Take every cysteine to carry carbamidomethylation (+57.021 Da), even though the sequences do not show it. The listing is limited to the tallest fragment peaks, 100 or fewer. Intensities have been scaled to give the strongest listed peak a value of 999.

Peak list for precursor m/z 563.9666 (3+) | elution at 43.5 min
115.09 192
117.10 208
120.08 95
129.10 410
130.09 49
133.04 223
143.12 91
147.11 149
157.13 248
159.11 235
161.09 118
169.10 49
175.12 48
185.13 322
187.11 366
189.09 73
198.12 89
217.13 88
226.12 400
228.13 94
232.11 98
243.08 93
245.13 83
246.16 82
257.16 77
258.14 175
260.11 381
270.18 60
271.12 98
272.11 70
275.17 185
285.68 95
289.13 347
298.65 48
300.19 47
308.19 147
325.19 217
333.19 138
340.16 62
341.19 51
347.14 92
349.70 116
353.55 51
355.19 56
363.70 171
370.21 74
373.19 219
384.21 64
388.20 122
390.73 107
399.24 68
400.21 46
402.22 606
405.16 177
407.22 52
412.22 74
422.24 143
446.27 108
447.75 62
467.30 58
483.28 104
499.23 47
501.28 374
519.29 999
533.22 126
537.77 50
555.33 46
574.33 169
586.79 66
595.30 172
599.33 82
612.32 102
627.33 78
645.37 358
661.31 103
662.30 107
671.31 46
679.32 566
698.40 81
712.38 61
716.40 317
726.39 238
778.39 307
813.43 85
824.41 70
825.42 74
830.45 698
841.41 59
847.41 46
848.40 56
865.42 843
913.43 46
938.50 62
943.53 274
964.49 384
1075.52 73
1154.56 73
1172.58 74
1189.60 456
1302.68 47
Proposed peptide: VCKIPQVSVCPFQK, 99%
Mods: only the fixed ones | Molecular formula: C75H124N20O20S2 | Calculated mass: 1688.8742 Da | Precursor error: +2.2 ppm | Matched intensity: 66% | Cleavages seen: 11 of 13 | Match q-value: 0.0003 | Precursor neutral mass: 1688.878 Da
Interpreted peaks:
| m/z | ion |
|---|---|
| 519.29 | y4 |
| 865.42 | y7 |
| 402.22 | CKI internal |
| 679.32 | y5 |
| 1189.60 | y10 |
| 129.10 | y1-H2O |
| 226.12 | PQ internal |
| 964.49 | y8 |
| 260.11 | b2 |
| 501.28 | b4 |
| 187.11 | VS internal |
| 289.13 | CK internal |
| 778.39 | y6 |
| 726.39 | b6 |
| 159.11 | VS-CO internal |
| 133.04 | imm. C(cam) |
| 373.19 | PFQ internal |
| 325.19 | PQV internal |
| 275.17 | y2 |
| 405.16 | CPF internal |
| 258.14 | y2-NH3 |
| 595.30 | y10++ |
| 363.70 | b6++ |
| 147.11 | y1 |
| 422.24 | y3 |
| 533.22 | CPFQ internal |
| 388.20 | b3 |
| 662.30 | y5-NH3 |
| 483.28 | b4-H2O |
| 232.11 | a2 |
| 120.08 | imm. F |
| 228.13 | QV internal |
| 347.14 | SVC internal |
| 198.12 | PQ-CO internal |
| 217.13 | PF-CO internal |
| 245.13 | PF internal |
| 698.40 | a6 |
| 257.16 | y2-H2O |
| 1172.58 | y10-NH3 |
| 412.22 | PQVS internal |
| 1075.52 | y9-NH3 |
| 1154.56 | b10-NH3 |
| 586.79 | y10-NH3++ |
| 340.16 | y5++ |
| 447.75 | b8-H2O++ |
| 467.30 | KIPQ internal |
| 848.40 | y7-NH3 |
| 355.19 | b6-NH3++ |
| 537.77 | y9-H2O++ |
| 130.09 | y1-NH3 |
| 169.10 | VS-H2O internal |
| 1302.68 | y11 |
| 671.31 | PQVSVC internal |
| 847.41 | y7-H2O |
Likely co-fragmented peptide: ALINAAQLSAR/2 at m/z 564.33, with y1 175.12, b2 185.13, y2 246.16, y3 333.19, y4 446.27, y5 574.33, y6 645.37, y7 716.40, y8 830.45, y9 943.53

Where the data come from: Conditions of this sample: organism: Brassica napus; material: rapeseed protein isolate; extract: alkaline extraction, acid precipitation, soluble at pH 7.2, ultrafiltration 3 kDa. The peptides come from proteins digested with trypsin. Setup: Orbitrap Exploris 480, HCD.